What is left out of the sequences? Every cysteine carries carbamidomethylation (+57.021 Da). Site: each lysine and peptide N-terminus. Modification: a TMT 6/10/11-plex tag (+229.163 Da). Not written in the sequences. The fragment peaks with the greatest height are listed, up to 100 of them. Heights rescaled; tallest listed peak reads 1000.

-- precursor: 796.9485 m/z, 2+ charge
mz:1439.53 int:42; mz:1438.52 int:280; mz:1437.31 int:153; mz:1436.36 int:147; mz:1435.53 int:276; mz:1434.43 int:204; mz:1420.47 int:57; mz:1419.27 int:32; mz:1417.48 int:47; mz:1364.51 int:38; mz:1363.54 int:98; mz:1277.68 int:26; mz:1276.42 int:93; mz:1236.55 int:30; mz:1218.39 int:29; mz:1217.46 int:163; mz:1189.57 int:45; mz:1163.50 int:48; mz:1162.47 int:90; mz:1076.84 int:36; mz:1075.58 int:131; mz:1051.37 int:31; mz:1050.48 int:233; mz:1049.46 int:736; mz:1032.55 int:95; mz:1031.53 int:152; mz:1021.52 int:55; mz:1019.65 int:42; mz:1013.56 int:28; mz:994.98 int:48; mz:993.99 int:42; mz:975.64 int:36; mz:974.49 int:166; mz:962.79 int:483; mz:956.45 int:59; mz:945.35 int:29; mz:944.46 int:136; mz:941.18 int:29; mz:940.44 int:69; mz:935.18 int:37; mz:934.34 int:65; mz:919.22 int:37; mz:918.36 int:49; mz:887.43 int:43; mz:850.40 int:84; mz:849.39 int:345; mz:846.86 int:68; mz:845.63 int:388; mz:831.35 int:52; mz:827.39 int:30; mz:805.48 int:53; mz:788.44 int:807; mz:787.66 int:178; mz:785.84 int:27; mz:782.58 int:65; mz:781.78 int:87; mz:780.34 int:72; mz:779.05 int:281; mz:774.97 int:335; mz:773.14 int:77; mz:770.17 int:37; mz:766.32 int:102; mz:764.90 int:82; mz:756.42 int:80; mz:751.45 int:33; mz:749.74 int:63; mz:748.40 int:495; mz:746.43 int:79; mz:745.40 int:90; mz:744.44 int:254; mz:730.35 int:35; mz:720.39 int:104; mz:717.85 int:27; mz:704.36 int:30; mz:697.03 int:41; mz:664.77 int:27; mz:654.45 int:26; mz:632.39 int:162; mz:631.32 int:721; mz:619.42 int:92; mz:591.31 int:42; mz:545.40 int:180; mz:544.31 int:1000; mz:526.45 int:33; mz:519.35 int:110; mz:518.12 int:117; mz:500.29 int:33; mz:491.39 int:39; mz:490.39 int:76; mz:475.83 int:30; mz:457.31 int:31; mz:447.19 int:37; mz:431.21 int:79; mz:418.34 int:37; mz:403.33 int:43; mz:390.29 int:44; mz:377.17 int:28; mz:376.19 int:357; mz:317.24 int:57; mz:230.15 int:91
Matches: {"SNSTETLSPAK": "99%"}
Calculated mass: 1591.8823 Da | Mass error: +0.1 ppm | Intensity explained: 60% | Bonds covered: 10 of 10 | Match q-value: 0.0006 | Stretches of unproven order: none
Assigned peaks: 376.19 = y1, 447.19 = y2, 544.31 = y3, 631.32 = y4, 744.44 = y5, 845.63 = y6, 974.49 = y7, 1075.58 = y8, 1162.47 = y9, 317.24 = b1, 431.21 = b2, 518.12 = b3, 619.42 = b4, 748.40 = b5, 849.39 = b6, 1049.46 = b8, 1217.46 = b10, 827.39 = y6-18, 956.45 = y7-18, 500.29 = b3-18, 730.35 = b5-18, 831.35 = b6-18, 944.46 = b7-18, 1031.53 = b8-18, 403.33 = a2, 591.31 = a4, 1021.52 = a8, 1189.57 = a10, 788.44 = precursor-18^2, 377.17 = y1 iso1, 545.40 = y3 iso1, 632.39 = y4 iso1, 745.40 = y5 iso1, 850.40 = b6 iso1, 975.64 = y7 iso1, 1032.55 = b8-18 iso1, 1050.48 = b8 iso1, 1163.50 = y9 iso1, 1218.39 = b10 iso1

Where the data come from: Organisms in this study: Homo sapiens and Mus musculus. The study asks how loss or mutation of the proteasome shuttle UBQLN2, linked to familial ALS/FTD, changes the proteome of mouse neural tissue. This dataset is one TMT10-plex of hippocampus from Ubqln2 knockout and wild-type littermate male mice. It was split into 12 high-pH reversed-phase fractions, each analysed by SPS-MS3. Sample conditions: material: hippocampus; tmt channels: Ubqln2 knockout and wild type littermates mixed; method: TMT10-plex SPS-MS3, Orbitrap Fusion; fraction: 2. Digestion of the proteins employed trypsin. Precursors were fragmented using CID. The fragment scans are low resolution (about ±0.5 m/z).